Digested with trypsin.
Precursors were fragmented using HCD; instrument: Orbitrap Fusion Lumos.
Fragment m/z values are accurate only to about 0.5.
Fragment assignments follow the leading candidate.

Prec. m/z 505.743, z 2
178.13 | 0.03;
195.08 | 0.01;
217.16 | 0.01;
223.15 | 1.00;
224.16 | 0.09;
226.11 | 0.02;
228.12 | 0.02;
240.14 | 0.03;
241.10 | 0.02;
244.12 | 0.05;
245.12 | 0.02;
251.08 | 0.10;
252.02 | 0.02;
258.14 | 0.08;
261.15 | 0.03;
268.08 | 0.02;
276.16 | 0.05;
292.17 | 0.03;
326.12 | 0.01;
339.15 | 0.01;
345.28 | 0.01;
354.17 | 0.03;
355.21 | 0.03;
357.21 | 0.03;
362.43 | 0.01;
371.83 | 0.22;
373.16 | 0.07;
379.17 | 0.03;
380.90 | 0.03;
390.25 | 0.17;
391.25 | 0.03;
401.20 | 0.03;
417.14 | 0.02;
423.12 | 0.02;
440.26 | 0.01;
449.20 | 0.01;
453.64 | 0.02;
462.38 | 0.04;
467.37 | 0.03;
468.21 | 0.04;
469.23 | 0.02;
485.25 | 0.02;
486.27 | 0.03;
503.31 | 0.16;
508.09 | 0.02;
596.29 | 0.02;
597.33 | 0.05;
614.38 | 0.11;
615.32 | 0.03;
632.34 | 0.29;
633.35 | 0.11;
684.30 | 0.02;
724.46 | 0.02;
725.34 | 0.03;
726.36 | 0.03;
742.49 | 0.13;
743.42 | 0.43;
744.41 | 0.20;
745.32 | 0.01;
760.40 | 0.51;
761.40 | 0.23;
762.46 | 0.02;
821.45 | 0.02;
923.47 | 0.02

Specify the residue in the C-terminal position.
Lysine, i.e. K.

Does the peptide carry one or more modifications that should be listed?
Modifications to report: none.

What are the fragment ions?
276.16 (y2); 390.25 (y3); 503.31 (y4); 632.34 (y5); 760.40 (y6); 380.90 (y6^2); 462.38 (y7^2); 251.08 (b2); 379.17 (b3); 258.14 (y2-18); 373.16 (y3-17); 486.27 (y4-17); 614.38 (y5-18); 743.42 (y6-17); 371.83 (y6-18^2); 223.15 (a2); 391.25 (y3 iso1); 633.35 (y5 iso1); 744.41 (y6-17 iso1); 761.40 (y6 iso1)

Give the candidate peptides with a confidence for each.
1. SYQEINEK (0.99)